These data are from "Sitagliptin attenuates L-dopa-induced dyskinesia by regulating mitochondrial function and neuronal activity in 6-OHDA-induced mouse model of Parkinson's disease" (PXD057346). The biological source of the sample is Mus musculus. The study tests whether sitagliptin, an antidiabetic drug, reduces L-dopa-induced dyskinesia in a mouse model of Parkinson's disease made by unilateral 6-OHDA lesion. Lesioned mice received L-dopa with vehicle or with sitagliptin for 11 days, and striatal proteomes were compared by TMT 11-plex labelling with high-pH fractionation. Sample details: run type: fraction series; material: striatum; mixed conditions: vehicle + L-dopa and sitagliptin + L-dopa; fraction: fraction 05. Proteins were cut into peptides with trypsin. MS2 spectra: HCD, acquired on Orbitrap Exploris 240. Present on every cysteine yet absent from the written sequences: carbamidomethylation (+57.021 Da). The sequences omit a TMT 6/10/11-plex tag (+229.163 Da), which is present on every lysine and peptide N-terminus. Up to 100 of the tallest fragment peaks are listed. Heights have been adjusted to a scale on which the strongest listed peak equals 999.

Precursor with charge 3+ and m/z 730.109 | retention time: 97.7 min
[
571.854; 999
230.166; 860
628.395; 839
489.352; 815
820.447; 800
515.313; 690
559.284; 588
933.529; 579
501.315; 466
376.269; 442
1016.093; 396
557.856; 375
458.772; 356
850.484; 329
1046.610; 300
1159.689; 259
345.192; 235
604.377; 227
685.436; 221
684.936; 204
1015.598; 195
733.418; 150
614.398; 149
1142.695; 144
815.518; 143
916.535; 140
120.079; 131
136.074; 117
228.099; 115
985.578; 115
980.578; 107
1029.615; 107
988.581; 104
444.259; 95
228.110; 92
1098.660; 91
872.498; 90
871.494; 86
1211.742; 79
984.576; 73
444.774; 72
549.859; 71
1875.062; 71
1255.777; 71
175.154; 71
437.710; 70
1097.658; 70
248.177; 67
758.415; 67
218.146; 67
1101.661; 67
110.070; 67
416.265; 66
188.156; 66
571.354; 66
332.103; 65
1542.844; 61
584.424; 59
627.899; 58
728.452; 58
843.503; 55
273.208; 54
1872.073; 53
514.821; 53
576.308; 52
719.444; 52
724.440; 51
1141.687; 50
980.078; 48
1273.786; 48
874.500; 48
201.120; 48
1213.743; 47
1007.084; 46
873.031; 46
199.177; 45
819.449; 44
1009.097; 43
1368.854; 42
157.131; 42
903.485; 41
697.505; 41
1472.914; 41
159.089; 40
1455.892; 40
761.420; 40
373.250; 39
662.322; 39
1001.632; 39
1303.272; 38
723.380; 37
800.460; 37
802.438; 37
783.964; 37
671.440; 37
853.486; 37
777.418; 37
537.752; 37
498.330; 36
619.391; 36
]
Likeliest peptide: DVDKILLISEDLK
Conf.: 99%
Modified residues: only the fixed ones | Elemental formula: C91[13C]12H177N18[15N]3O29 | Bonds covered: 12 of 12 | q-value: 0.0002 | Taxon: Mus musculus | Observed mass: 2187.305 Da | Order not shown by the fragments: none
Ions assigned: 201.120 -> internal IS, 230.166 -> intact tag, 332.103 -> internal SED, 345.192 -> b1, 376.269 -> y1, 416.265 -> a2, 444.259 -> b2, 458.772 -> b4²⁺, 489.352 -> y2, 515.313 -> b5²⁺, 559.284 -> b3, 571.854 -> b6²⁺, 584.424 -> internal KIL, 604.377 -> y3, 619.391 -> b7-H2O²⁺, 628.395 -> b7²⁺, 684.936 -> b8²⁺, 685.436 -> internal VDKI, 697.505 -> internal KILL, 719.444 -> b9-H2O²⁺, 728.452 -> b9²⁺, 733.418 -> y4, 783.964 -> b10-H2O²⁺, 802.438 -> y5-H2O, 815.518 -> y10²⁺, 820.447 -> y5, 850.484 -> b11²⁺, 873.031 -> y11²⁺, 916.535 -> b4, 933.529 -> y6, 1029.615 -> b5, 1046.610 -> y7, 1141.687 -> y8-H2O, 1142.695 -> b6, 1159.689 -> y8, 1255.777 -> b7, 1368.854 -> b8, 1455.892 -> b9